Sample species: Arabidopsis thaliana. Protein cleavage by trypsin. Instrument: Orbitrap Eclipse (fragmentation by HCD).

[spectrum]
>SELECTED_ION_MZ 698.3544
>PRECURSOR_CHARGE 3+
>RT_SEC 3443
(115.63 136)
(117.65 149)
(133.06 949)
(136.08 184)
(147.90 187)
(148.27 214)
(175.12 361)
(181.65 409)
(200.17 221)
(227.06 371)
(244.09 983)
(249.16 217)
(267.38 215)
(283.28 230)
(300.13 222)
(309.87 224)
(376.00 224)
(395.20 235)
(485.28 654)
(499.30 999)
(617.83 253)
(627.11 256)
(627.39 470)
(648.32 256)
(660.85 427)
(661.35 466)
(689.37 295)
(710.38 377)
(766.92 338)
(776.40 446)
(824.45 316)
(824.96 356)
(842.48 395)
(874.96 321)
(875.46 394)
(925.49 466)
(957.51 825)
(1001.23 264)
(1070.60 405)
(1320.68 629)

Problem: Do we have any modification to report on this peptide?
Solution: No.

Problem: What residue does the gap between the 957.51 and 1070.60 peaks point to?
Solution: The distance between the peaks is 113.09, which fits the residue mass of leucine or isoleucine (L/I), 113.08.

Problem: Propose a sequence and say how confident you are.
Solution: DQTTDLVSYIDSQKPQVR
ID confidence: almost certain, 99%
Runners-up: none

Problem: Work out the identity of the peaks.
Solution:
ion	m/z
y1+	175.12
y4+	499.30
y5+	627.39
y7+	842.48
y8+	957.51
y9+	1070.60
y11+	1320.68
y11++	660.85
y12++	710.38
y13++	766.92
y14++	824.45
y15++	874.96
y16++	925.49
b2+	244.09
b2-NH3+	227.06
imm Y	136.08
y11++ M+1	661.35
y15++ M+1	875.46

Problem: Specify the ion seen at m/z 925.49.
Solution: It is y16++ at m/z 925.49: the last 16 residues (TTDLVSYIDSQKPQVR), charge 2+.